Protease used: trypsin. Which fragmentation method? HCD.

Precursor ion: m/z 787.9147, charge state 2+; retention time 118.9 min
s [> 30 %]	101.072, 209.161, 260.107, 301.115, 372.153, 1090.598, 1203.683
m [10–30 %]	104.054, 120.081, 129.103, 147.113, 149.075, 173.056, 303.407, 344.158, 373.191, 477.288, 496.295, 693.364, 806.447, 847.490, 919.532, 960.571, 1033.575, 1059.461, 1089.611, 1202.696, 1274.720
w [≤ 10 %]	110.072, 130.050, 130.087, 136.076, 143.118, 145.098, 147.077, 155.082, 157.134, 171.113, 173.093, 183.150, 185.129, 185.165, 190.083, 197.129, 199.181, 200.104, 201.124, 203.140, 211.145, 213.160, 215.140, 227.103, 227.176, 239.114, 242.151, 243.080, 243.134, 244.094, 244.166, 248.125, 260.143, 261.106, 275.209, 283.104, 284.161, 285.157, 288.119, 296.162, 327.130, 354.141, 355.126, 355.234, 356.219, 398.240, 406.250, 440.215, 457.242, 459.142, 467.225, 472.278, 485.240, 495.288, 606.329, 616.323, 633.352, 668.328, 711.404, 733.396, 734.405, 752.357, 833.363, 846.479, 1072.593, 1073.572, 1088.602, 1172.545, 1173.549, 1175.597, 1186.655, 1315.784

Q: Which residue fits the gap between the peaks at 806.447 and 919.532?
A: Measured gap 113.085 versus residue mass 113.084: a match to leucine or isoleucine (L/I).

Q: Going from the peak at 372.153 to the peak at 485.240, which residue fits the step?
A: gap=113.087; residue=leucine or isoleucine (L/I); residue mass=113.084

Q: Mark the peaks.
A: 147.113: y1 +K | 275.209: y2 +K | 406.250: y3 +M | 477.288: y4 +A | 606.329: y5 +E | 693.364: y6 +S | 806.447: y7 +I | 919.532: y8 +L | 1033.575: y9 +N | 1090.598: y10 +G | 1203.683: y11 +I | 1274.720: y12 +A | 173.056: b2 +GD | 301.115: b3 +Q | 372.153: b4 +A | 485.240: b5 +I | 129.103: y1-H2O | 130.087: y1-NH3 | 1072.593: y10-H2O | 1073.572: y10-NH3 | 1186.655: y11-NH3 | 283.104: b3-H2O | 354.141: b4-H2O | 355.126: b4-NH3 | 467.225: b5-H2O | 752.357: b8-NH3 | 344.158: a4 | 457.242: a5 | 143.118: internal IG-CO | 157.134: internal AI-CO | 171.113: internal IG | 185.129: internal AI | 199.181: internal LI-CO | 200.104: internal QA | 201.124: internal IS | 227.176: internal LI | 242.151: internal AIG | 244.094: internal DQ | 260.143: internal MK | 285.157: internal IGN | 288.119: internal SEA | 398.240: internal IGNL | 101.072: Imm-Q | 104.054: Imm-M

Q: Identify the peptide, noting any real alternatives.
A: GDQAIGNLISEAMKK
Confidence: confident, 99%

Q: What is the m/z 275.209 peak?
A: Ion y2 is the peak at m/z 275.209: the last 2 residues (KK), charge 1+.

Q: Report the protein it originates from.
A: Heat shock protein 60A (Hsp60A, O02649), residues 174 to 188.